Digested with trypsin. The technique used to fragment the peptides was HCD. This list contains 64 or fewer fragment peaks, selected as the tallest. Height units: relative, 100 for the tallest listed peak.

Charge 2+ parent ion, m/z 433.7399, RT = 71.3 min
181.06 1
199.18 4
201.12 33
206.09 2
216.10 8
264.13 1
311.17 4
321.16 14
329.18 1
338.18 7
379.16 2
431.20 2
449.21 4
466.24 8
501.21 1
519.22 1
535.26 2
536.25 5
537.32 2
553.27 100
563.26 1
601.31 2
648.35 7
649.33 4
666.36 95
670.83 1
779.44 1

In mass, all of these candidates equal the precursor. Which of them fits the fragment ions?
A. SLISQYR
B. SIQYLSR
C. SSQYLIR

Choice A (SLISQYR). Counting the matched b and y ions gives 6 for A, 4 for B and 1 for C.

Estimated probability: 99%
Annotated peaks: y4 at 553.27, y5 at 666.36, b2 at 201.12, y2-NH3 at 321.16, int(SQ) at 216.10, y3 at 466.24, y2 at 338.18, y5-H2O at 648.35, y4-NH3 at 536.25, y5-NH3 at 649.33, y3-NH3 at 449.21, int(ISQ-H2O) at 311.17, y4-H2O at 535.26, int(SQY) at 379.16, int(ISQ) at 329.18, y6 at 779.44